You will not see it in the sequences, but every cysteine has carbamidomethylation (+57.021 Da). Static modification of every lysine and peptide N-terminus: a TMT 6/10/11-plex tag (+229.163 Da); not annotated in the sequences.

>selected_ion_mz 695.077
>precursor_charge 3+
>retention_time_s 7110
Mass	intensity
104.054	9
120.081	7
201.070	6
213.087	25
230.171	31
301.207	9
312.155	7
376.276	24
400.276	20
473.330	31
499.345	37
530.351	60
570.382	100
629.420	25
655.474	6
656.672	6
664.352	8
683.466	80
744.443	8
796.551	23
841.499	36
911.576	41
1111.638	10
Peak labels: 376.276: y1; 473.330: y2; 530.351: y3; 629.420: y4; 744.443: y5; 841.499: y6; 301.207: b1; 400.276: b2; 499.345: b3; 570.382: b4; 683.466: b5; 796.551: b6; 911.576: b7; 1111.638: b9-18; 655.474: a5; 213.087: internal PD; 312.155: internal PDV; 104.054: M immonium; 230.171: intact tag
First choice: AVVALLDMSLPDVGPK (99%)
PTMs: only the fixed ones | Theoretical neutral mass: 2082.2164 Da | Organism: Danio rerio | Measured neutral mass: 2082.209 Da | Residues whose order the peaks leave open: M8-L10

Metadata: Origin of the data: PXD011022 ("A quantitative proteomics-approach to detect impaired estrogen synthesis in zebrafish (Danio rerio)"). The sample material stems from Danio rerio. The digest was prepared with trypsin. The instrument used was Q Exactive.